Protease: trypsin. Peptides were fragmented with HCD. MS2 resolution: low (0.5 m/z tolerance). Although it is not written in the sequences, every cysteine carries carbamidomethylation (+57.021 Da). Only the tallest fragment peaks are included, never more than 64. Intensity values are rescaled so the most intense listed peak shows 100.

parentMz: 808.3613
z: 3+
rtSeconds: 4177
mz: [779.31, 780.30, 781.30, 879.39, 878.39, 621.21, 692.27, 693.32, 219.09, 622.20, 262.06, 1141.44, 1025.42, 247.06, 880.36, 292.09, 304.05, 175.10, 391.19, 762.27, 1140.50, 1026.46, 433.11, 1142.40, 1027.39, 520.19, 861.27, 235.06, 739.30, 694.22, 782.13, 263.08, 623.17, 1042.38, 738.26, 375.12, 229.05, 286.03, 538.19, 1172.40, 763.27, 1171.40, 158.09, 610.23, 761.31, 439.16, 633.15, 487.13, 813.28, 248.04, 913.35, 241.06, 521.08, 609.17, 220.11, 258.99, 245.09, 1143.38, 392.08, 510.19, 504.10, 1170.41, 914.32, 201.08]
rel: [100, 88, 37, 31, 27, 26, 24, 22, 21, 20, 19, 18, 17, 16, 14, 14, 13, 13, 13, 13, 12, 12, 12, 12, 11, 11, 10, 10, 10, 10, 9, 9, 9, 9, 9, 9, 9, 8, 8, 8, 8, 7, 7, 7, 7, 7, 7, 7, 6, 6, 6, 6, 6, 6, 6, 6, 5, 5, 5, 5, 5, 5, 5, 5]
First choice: unknown
Precursor neutral mass: 2422.062 Da